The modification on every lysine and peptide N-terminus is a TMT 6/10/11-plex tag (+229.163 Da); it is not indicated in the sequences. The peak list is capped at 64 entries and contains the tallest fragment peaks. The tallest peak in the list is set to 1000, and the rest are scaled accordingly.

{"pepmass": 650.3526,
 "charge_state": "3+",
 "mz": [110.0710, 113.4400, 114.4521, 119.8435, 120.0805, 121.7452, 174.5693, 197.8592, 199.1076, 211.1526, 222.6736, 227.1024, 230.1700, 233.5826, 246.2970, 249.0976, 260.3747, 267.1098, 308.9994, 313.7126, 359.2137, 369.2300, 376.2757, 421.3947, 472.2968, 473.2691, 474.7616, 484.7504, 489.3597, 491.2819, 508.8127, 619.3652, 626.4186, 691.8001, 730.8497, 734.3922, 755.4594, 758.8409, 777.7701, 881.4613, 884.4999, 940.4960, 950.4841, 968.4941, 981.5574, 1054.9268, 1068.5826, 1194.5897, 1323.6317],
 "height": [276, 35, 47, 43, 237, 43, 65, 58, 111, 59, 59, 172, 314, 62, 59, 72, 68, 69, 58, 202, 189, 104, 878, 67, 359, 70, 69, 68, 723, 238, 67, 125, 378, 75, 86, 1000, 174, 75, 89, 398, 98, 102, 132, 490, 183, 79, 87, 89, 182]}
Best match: EIFDFSPEEHLK
Estimated confidence: 0.99
Modified residues: only the fixed ones
Error: +0.6 ppm
Source protein: Nesprin-2 (SYNE2, A0A8C0PFU1)
Protein's organism: Canis lupus
Observed mass: 1948.036 Da
Stretches of unproven order: none
Matched peaks:
  734.3922 b4
  376.2757 y1
  489.3597 y2
  968.4941 b6
  881.4613 b5
  626.4186 y3
  472.2968 b2
  230.1700 cleaved tag
  110.0710 imm. H
  491.2819 y6^2
  120.0805 imm. F
  313.7126 y3^2
  359.2137 b1
  981.5574 y6
  1323.6317 b9
  755.4594 y4
  227.1024 int PE
  950.4841 b6-H2O
  619.3652 b3
  199.1076 int PE-CO
  369.2300 y4-H2O^2
  940.4960 a6
  884.4999 y5
  1194.5897 b8
  1068.5826 y7
  730.8497 b10^2
  249.0976 int EH-H2O
  267.1098 int EH

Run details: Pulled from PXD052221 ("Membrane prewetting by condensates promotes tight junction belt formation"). Derived from Canis lupus familiaris. Sample conditions: strain: MDCK-II. The proteins underwent trypsin digestion. These spectra were measured on Orbitrap Fusion Lumos.